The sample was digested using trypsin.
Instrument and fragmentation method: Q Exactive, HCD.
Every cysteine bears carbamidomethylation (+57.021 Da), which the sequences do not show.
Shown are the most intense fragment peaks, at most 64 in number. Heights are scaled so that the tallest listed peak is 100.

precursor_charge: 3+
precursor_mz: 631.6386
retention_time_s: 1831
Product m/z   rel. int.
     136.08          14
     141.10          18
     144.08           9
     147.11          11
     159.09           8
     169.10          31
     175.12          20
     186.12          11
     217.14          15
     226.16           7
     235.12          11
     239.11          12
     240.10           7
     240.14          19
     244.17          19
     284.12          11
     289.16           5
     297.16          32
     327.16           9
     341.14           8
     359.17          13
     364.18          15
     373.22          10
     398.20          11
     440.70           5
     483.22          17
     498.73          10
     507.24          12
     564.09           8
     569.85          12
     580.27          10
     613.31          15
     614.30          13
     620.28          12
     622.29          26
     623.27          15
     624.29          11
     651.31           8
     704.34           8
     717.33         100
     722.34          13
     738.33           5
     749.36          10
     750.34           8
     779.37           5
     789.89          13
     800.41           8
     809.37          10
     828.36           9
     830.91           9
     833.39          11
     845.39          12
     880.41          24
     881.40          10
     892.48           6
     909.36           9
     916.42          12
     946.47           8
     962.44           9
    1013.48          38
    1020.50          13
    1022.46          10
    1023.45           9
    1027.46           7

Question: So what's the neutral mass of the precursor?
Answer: 1891.894 Da, found by subtracting 1.00728 from the m/z and multiplying the difference by 3.

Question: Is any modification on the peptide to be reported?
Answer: No modifications to list.

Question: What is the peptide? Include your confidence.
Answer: ASPAAPADGAAPAQPSCPTR, 99%

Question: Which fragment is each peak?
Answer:
717.33 → y6
1013.48 → y9
297.16 → int. PAQ
880.41 → b11
175.12 → y1
240.14 → int. PAA
483.22 → int. PADGAA
359.17 → y6++
845.39 → y7
916.42 → y8
507.24 → y9++
620.28 → y5
284.12 → int. PAD
398.20 → b5
373.22 → y3
809.37 → b10
498.73 → y9-NH3++
327.16 → b4
828.36 → y7-NH3
341.14 → int. PADG
738.33 → b9